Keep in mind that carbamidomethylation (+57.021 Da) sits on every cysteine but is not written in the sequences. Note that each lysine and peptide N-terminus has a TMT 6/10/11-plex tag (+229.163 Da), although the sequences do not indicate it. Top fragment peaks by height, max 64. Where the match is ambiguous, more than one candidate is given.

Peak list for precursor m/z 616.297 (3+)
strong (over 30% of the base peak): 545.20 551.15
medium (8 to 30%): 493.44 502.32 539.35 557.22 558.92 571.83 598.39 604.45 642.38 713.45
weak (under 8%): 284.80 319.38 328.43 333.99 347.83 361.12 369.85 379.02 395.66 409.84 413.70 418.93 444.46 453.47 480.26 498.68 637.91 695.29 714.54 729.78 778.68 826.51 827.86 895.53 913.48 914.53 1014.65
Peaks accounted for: 361.12: y3, 642.38: y6, 713.45: y7, 826.51: y8, 413.70: y8++, 913.48: y9, 1014.65: y10, 480.26: y4-H2O, 284.80: b3-H3PO4++, 418.93: b5-H3PO4++, 502.32: b6-H2O++, 558.92: b7-H2O++, 637.91: b9-H2O++, 827.86: b13-H2O++, 714.54: y7 isotope, 914.53: y9 isotope
Peptide: RLS(ph)S(ph)TSLASGHSVR
Confidence in the match: 50%
Competing matches: RLS(ph)ST(ph)SLASGHSVR (25%); RLS(ph)STS(ph)LASGHSVR (15%); RLSS(ph)T(ph)SLASGHSVR (5%)
Too few site-determining ions to place the modification firmly.
Observed mass: 1845.869 Da

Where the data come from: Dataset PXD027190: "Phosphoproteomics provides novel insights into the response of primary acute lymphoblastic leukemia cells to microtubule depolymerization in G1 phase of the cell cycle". The biological source of the sample is Homo sapiens. Sample details: strain: ALL-5 primary acute lymphoblastic leukemia cells; material: cells (G1 phase, elutriated); health: acute lymphoblastic leukemia; medium: Iscove's Modified Dulbecco's Medium with supplements; extract: phosphopeptide enriched (TiO2 and Fe-NTA). The peptides result from digestion with trypsin. The mass spectrometer used for acquisition was Orbitrap Fusion Lumos. Fragment m/z values are accurate only to about 0.5.